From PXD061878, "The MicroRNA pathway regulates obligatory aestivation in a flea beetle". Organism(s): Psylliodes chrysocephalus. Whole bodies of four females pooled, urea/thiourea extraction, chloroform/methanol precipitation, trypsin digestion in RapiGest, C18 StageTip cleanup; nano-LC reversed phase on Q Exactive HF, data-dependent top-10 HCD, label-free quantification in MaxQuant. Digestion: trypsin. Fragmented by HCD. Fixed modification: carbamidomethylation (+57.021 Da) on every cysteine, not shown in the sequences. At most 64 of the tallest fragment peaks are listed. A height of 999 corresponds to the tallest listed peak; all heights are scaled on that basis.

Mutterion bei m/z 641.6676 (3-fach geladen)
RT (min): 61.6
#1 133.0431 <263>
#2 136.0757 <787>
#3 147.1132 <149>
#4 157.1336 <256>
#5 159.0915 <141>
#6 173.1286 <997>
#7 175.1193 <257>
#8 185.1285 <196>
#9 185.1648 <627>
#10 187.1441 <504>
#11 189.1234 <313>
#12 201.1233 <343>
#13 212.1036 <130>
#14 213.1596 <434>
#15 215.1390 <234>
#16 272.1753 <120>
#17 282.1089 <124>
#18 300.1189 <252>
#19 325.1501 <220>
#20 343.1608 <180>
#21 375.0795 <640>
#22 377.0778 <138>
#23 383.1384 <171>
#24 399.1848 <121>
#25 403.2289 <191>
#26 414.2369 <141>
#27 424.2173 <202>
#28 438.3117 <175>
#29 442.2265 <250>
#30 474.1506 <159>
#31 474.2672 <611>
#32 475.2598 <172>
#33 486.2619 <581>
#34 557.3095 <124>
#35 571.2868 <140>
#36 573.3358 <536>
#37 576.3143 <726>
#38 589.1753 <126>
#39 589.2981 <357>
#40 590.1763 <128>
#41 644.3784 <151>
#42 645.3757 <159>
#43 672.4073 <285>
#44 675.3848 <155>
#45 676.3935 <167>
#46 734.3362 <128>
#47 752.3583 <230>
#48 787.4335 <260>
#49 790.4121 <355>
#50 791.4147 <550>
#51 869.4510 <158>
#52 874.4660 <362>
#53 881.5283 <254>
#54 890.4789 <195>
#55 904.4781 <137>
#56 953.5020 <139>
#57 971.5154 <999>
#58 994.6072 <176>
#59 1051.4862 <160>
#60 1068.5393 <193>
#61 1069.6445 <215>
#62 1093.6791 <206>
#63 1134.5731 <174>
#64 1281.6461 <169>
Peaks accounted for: y9 = 971.5154 | a2 = 173.1286 | imm. Y = 136.0757 | y4 = 474.2672 | y9(2+) = 486.2619 | y5 = 573.3358 | y8 = 874.4660 | internal PGSTVF = 589.2981 | b2 = 201.1233 | y6 = 672.4073 | y7 = 787.4335 | y1 = 175.1193 | internal PSD = 300.1189 | b5 = 442.2265 | b5-H2O = 424.2173 | y3 = 403.2289 | internal PGST = 343.1608 | y10 = 1134.5731 | y11 = 1281.6461 | a5 = 414.2369 | y9-H2O = 953.5020 | internal PSD-H2O = 282.1089 | internal PSDV = 399.1848
Ranked matches: {"SIPGSTVFYPSDVVAVER": "99%"}
Precursor mass error: +1.3 ppm; Share of listed intensity explained: 46%; Protein match: transketolase (PSYICH_LOCUS14143, A0A9P0DD90); Location: 438-455; Taxon: Psylliodes chrysocephalus; Observed mass: 1921.981 Da; Residues the ladder does not order: S1-I2, P3-S5, T6-V7, V16-E17